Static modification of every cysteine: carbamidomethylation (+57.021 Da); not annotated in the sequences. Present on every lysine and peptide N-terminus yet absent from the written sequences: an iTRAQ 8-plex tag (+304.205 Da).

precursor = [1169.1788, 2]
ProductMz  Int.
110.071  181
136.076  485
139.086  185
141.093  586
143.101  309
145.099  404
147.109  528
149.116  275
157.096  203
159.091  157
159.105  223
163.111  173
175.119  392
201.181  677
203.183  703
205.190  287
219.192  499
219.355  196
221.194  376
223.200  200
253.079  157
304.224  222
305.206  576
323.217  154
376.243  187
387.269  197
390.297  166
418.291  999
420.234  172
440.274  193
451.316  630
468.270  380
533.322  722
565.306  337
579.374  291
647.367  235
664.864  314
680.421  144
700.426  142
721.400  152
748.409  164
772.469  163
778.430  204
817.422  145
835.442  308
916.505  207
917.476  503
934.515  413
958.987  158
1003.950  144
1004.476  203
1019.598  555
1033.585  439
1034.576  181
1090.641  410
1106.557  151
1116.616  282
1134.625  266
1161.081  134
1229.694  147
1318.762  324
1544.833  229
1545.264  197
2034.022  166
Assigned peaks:
390.30 a1
418.29 b1
451.32 y1
533.32 b2
579.37 y3
647.37 b3
680.42 y4
748.41 b4
817.42 b5-H2O
835.44 b5
916.51 b6-H2O
917.48 b6-NH3
934.52 b6
1019.60 y7
1033.59 b7
1090.64 y8
1116.62 b8-H2O
1134.63 b8
1229.69 b9-H2O
1544.83 b12
Best hit: LDNTSVVTIAPELTGAK
Confidence in the match: secure
PTMs: only the fixed ones | Calculated mass: 2336.3412 Da | Explained intensity: 37% | Bonds covered: 14 of 16 | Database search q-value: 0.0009 | Source protein: N-acetylglucosamine-6-phosphate deacetylase (C7M84_024816, A0A423U006) | Residues: 184-200

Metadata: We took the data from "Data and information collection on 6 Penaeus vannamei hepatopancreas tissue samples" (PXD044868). The sample comes from Penaeus vannamei. Recorded for this sample: material: hepatopancreas; treatment: white spot syndrome virus infection; time: 12 h post infection. Protease used: trypsin. Instrument = Q Exactive HF.